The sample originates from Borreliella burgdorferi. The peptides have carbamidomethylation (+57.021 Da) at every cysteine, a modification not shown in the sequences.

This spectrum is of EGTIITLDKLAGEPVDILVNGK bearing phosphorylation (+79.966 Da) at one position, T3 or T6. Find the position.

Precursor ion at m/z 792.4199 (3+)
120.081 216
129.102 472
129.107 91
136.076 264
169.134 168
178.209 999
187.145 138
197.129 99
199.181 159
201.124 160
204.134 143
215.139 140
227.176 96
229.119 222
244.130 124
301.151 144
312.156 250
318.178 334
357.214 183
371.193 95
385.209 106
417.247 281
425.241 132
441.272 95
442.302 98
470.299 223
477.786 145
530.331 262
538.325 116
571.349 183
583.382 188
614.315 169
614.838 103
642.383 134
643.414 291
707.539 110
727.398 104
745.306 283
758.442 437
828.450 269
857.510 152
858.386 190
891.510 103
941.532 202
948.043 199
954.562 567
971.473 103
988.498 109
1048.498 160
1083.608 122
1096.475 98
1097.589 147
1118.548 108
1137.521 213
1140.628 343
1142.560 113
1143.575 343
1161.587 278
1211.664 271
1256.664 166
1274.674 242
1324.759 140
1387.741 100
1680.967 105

The modification is assigned to T3: EGT(+79.97)IITLDKLAGEPVDILVNGK. y17^2+ at 891.510 and y18^2+ at 948.043: consistent with T3, not with T6.

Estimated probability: 99%
Assignments:
129.10	y1-18
204.13	y2
301.15	y3-17
312.16	int(PVD)
318.18	y3
357.21	int(LDK)
371.19	int(LAGE)
417.25	y4
425.24	int(PVDI)
441.27	int(VDIL)
470.30	int(LDKL)
477.79	y9^2+
530.33	y5
538.33	int(PVDIL)
643.41	y6
758.44	y7
857.51	y8
891.51	y17^2+
948.04	y18^2+
954.56	y9
1083.61	y10
1140.63	y11
1211.66	y12
1324.76	y13
1680.97	y16